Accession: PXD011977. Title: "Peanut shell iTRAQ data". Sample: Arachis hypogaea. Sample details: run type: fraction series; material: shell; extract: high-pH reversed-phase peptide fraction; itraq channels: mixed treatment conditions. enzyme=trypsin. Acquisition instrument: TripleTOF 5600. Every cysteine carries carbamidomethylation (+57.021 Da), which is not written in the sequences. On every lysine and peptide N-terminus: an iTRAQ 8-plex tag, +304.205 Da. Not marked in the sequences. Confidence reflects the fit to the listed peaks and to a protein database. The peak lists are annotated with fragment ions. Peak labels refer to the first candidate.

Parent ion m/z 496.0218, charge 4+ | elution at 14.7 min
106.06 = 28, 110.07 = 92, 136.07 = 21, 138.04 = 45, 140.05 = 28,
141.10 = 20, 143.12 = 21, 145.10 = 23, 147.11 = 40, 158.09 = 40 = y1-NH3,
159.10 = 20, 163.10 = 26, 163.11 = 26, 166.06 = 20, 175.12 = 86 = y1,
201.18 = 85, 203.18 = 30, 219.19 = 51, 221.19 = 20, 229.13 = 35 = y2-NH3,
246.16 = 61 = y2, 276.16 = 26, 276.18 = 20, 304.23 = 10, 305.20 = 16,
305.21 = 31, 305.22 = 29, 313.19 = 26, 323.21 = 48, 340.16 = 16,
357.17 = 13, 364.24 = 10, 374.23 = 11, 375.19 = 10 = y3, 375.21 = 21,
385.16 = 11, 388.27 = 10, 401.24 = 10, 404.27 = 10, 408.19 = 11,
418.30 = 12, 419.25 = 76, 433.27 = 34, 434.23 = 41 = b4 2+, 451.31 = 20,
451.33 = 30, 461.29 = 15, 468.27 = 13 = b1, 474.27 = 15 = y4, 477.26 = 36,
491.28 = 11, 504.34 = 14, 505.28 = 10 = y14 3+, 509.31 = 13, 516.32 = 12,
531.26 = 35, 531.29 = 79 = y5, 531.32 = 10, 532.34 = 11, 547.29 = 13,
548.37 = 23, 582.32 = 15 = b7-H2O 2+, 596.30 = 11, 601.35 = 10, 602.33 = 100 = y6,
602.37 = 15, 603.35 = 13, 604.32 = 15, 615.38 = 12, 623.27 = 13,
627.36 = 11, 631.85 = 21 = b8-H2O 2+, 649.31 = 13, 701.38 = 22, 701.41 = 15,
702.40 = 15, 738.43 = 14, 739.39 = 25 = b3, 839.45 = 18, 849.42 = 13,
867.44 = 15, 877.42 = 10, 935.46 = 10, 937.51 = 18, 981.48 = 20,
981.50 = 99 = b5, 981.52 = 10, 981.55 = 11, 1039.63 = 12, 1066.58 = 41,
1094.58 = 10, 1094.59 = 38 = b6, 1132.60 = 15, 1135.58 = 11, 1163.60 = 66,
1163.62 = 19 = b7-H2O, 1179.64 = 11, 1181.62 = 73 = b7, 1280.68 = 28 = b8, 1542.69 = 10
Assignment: YRDQNISVVAGVEAR (confidence 99%)
PTMs: only the fixed ones | Chemical formula: C78[13C]7H141N26[15N]O27 | Monoisotopic mass: 1980.0695 Da | Mass error: -5.8 ppm | Explained intensity: 31% | Cleavages seen: 13 of 14 | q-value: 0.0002 | Order not fixed by the main ion series: R2-D3